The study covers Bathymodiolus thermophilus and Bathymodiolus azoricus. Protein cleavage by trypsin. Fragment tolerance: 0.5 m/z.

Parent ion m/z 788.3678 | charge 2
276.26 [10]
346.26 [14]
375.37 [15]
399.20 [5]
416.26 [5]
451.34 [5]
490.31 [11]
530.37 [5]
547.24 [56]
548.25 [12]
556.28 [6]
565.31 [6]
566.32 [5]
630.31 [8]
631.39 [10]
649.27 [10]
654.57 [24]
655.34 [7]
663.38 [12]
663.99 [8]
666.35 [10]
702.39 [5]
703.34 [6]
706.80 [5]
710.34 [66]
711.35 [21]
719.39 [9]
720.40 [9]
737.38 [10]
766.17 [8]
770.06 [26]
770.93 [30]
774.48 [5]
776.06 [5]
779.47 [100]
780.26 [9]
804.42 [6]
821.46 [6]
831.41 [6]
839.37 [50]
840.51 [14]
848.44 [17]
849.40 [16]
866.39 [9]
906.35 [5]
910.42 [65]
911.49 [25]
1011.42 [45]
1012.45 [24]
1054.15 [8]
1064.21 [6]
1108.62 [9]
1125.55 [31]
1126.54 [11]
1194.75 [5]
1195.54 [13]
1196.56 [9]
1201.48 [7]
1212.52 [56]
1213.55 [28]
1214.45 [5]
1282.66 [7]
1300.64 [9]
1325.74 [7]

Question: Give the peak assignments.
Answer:
276.26: y2 +TR
375.37: y3 +V
490.31: y4 +D
547.24: y5 +G
710.34: y6 +Y
839.37: y7 +E
910.42: y8 +A
1011.42: y9 +T
1125.55: y10 +N
1212.52: y11 +S
1325.74: y12 +I
663.38: y12²⁺
706.80: y13²⁺ +S
451.34: b4
565.31: b5 +N
666.35: b6 +T
737.38: b7 +A
866.39: b8 +E
1201.48: b11 +YGD
1300.64: b12 +V
530.37: y5-NH3
821.46: y7-H2O
1195.54: y11-NH3
346.26: b3-H2O
649.27: b6-NH3
719.39: b7-H2O
848.44: b8-H2O
1282.66: b12-H2O
779.47: prec-H2O²⁺
711.35: y6 M+1
840.51: y7 M+1
911.49: y8 M+1
1126.54: y10 M+1
1196.56: y11-NH3 M+1
1213.55: y11 M+1

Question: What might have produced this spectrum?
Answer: YSISNTAEYGDVTR
Probability correct: 0.99

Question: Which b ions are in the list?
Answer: b4, b5, b6, b7, b8, b11 and b12.

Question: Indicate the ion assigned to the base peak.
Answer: m/z 779.47 is assigned as prec-H2O²⁺, that is, the whole peptide after loss of water.

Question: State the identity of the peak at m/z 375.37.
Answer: What appears at m/z 375.37 is y3, namely the last 3 residues (VTR), charge 1+.

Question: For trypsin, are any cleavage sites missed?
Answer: Missed cleavages: none.